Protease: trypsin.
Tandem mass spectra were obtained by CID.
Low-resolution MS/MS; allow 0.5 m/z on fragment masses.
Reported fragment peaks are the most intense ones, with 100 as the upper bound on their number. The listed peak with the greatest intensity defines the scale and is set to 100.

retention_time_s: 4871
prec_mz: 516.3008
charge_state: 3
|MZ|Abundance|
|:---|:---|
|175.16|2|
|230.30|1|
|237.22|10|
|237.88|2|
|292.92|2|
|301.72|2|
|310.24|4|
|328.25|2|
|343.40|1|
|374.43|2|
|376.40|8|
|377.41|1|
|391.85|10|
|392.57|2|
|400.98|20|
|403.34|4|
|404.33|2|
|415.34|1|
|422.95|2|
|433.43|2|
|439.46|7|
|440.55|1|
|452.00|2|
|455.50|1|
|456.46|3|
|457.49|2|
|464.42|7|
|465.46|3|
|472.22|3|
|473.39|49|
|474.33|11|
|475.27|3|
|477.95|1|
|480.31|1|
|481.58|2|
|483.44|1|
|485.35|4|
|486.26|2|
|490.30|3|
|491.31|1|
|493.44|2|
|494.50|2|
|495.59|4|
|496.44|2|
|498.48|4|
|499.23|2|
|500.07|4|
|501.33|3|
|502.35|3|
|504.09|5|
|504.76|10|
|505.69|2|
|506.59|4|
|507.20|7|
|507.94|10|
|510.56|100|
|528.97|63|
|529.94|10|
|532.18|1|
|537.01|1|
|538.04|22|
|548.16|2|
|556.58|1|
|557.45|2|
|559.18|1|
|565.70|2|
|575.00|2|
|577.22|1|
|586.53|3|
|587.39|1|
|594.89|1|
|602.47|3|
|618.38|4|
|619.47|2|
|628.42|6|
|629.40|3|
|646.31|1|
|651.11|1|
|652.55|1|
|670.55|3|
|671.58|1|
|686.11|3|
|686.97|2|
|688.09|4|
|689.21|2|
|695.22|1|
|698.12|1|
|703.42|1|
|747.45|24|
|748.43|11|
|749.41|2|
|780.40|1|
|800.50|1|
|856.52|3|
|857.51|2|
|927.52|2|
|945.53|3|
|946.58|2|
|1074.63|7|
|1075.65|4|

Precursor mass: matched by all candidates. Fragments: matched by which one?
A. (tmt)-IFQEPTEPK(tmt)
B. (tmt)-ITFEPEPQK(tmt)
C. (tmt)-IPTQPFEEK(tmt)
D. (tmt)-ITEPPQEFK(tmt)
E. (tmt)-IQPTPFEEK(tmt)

A
Ion types: b and y; matched: 16 for A, 5 for B, 7 for C, 7 for D and 6 for E.

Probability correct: 99%
Fragment annotation: 237.22 is y2(2+), 376.40 is y1, 377.41 is y1 M+1, 391.85 is y5-H2O(2+), 400.98 is y5(2+), 473.39 is y2, 474.33 is y2 M+1, 490.30 is b2, 491.31 is b2 M+1, 510.56 is precursor-H2O(3+), 528.97 is b7-H2O(2+), 538.04 is b7(2+), 586.53 is b8(2+), 602.47 is y3, 618.38 is b3, 619.47 is b3 M+1, 747.45 is b4, 748.43 is b4 M+1, 945.53 is b6, 946.58 is b6 M+1, 1074.63 is b7, 1075.65 is b7 M+1